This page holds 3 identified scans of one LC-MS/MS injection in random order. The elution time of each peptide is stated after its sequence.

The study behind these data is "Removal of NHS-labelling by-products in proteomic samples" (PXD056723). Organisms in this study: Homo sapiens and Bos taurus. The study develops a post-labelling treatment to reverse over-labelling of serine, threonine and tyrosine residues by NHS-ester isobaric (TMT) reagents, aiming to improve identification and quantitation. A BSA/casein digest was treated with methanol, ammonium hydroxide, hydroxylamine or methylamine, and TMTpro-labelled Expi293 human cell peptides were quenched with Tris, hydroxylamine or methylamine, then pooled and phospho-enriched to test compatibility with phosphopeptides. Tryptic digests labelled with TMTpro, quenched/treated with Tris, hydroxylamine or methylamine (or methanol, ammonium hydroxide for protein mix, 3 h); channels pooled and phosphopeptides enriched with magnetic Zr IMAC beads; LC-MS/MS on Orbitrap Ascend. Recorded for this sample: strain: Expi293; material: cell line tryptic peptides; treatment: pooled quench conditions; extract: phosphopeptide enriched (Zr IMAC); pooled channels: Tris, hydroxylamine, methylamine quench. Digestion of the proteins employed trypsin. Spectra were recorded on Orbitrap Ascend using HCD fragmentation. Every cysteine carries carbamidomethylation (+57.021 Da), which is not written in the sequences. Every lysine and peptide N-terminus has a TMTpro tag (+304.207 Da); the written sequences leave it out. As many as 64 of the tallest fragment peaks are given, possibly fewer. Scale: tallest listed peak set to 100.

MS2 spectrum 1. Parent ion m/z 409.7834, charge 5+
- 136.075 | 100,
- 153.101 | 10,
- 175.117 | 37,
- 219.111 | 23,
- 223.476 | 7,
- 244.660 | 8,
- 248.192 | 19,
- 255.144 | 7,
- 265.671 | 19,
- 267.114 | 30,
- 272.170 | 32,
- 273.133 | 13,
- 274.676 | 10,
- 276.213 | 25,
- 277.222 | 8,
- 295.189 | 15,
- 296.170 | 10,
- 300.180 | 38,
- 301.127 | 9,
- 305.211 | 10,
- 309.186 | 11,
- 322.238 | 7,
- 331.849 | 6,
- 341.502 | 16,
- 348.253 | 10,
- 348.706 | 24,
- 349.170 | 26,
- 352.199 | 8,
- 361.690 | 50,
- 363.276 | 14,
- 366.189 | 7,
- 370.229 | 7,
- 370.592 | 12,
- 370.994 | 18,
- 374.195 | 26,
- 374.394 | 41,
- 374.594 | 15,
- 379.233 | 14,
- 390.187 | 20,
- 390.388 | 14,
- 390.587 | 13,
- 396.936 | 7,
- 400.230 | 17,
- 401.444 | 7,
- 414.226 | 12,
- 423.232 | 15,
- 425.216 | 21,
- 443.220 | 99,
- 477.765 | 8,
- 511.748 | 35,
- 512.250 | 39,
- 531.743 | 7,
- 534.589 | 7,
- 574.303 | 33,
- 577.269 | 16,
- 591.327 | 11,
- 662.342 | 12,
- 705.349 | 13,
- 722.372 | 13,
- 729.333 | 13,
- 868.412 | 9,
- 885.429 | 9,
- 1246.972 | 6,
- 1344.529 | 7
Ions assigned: y1 +R (175.117), y2 +P (272.170), y4 +YR (591.327), y4^2+ (296.170), y5 +M (722.372), y5^2+ (361.690), y6 +Y (885.429), y6^2+ (443.220), y7^2+ +H (511.748), y7^3+ (341.502), y8^2+ +M (577.269), y2-NH3 (255.144), y4-NH3 (574.303), y5-NH3 (705.349), y6-NH3 (868.412), b2-H3PO4^2+ (265.671), b3-H3PO4^2+ (349.170), b6-H3PO4^2+ (531.743), parent-H3PO4^5+ (390.187), internal HY-CO (273.133), internal HY (301.127), imm Y (136.075), tag ion (305.211), parent-H3PO4^5+ M+1 (390.388), parent-H3PO4^5+ M+2 (390.587), y7^2+ M+1 (512.250)
Interpretation: S[+79.9663]RS[+79.9663]PMHYMYRPR
Chance of being right: 0.99
Elution time: 42.6 minutes

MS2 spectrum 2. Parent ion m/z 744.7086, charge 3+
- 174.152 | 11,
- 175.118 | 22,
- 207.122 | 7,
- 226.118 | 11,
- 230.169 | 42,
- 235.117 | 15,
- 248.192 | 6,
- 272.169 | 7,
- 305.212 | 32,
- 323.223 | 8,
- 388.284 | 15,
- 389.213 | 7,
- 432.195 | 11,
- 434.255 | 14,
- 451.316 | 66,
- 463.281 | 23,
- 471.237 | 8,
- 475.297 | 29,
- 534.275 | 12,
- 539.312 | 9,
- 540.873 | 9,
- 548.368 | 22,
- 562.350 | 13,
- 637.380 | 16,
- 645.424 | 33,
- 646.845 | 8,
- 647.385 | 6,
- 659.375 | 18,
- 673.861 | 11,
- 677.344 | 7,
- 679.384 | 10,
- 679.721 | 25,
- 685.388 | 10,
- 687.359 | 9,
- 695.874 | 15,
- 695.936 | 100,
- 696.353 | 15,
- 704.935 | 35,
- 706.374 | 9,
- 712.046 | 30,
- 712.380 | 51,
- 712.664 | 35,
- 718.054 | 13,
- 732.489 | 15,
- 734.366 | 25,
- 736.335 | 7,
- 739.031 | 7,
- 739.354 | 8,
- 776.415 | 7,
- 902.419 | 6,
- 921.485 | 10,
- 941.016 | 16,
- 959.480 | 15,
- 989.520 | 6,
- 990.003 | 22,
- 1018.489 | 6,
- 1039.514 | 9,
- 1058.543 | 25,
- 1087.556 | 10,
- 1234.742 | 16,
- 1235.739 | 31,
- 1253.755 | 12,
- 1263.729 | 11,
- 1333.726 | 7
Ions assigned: y1 +K (451.316), y2 +P (548.368), y3 +P (645.424), b6 (677.344), b7 +G (734.366), b9 +PQ (959.480), b10 +V (1058.543), a7 (706.374), parent-H3PO4^3+ (712.046), parent-NH3^3+ (739.031), tag ion (305.212), parent-H3PO4^3+ M+1 (712.380)
Interpretation: GSGGGGGPQVPHQS[+79.9663]PPK
Chance of being right: 0.99
Elution time: 34.4 minutes

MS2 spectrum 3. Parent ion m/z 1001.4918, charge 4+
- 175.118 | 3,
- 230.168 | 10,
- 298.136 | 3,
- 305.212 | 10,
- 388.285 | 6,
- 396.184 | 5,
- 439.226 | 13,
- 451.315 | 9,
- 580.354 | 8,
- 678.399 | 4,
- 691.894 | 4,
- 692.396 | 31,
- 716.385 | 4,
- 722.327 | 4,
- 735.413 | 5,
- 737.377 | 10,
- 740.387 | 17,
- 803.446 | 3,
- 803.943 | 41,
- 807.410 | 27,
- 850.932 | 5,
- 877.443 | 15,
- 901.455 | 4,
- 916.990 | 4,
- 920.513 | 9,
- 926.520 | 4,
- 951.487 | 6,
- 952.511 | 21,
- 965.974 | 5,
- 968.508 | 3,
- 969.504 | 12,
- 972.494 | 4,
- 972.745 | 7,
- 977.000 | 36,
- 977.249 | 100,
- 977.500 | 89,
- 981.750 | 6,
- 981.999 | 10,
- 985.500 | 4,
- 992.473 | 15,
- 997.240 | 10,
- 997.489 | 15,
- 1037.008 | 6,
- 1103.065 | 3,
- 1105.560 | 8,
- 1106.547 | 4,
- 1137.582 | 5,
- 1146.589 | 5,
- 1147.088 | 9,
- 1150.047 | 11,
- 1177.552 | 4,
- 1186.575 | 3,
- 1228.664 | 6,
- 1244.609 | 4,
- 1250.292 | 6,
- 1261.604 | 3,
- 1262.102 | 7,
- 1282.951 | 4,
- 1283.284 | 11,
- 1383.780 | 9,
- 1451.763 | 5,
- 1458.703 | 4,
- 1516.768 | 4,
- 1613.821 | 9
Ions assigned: y1 +K (451.315), y2 +E (580.354), y3 +C (740.387), y4 +H (877.443), y4^2+ (439.226), y5 +D (992.473), y6 +I (1105.560), y10 (1516.768), y11 +P (1613.821), y11^2+ (807.410), y12^2+ +S (850.932), y18^2+ (1150.047), b4 (735.413), b6 +SE (951.487), b7 +K (1383.780), b7^2+ (692.396), b11^2+ (901.455), b12^2+ +E (965.974), b14^2+ +AA (1037.008), y21-H3PO4^2+ (1261.604), b10-H3PO4^2+ (803.943), b12-H3PO4^2+ (916.990), b13-H3PO4^2+ (952.511), b16-H3PO4^2+ (1103.065), b17-H3PO4^2+ (1146.589), b17-H2O^2+ (1186.575), parent-H3PO4^4+ (977.000), parent-NH3^4+ (997.240), internal PEA (298.136), internal PPSN (396.184), tag ion (305.212), parent-H3PO4^4+ M+1 (977.249), parent-H3PO4^4+ M+2 (977.500), parent-NH3^4+ M+1 (997.489), b17-H3PO4^2+ M+1 (1147.088), y21-H3PO4^2+ M+1 (1262.102)
Interpretation: STLESEKPGS[+79.9663]PEAAETSPPSNIIDHCEK
Chance of being right: 0.99
Elution time: 69.6 minutes